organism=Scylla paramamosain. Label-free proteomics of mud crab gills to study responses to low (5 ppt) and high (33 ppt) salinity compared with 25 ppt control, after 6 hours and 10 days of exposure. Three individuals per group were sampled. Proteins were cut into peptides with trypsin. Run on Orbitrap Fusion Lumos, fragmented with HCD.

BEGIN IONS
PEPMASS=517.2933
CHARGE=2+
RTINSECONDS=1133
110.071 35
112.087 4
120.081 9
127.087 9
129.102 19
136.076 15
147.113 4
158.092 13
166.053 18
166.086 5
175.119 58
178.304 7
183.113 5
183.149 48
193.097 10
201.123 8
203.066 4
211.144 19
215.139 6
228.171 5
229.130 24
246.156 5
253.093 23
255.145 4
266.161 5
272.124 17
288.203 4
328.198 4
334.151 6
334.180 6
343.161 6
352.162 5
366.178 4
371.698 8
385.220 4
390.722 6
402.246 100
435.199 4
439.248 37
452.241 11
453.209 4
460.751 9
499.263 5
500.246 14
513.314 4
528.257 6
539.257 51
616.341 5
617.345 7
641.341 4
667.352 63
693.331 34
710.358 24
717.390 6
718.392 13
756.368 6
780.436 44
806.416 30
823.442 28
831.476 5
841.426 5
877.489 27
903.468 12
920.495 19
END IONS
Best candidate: IPLK(+43.01)SNYR
How sure: 75%
Alternative assignments: (+43.01)-IPLKSNYR (confidence 5%)
Neutral mass: 1032.572 Da
Fragment matches for the leading candidate:
175.12,y(1)
539.26,y(4)
183.15,a(2)
693.33,y(5)-17
806.42,y(6)-17
823.44,y(6)
710.36,y(5)
920.50,y(7)
211.14,b(2)
136.08,immonium Y
158.09,y(1)-17
903.47,y(7)-17
452.24,y(7)-17^2
460.75,y(7)^2
112.09,immonium R-17
435.20,y(3)-17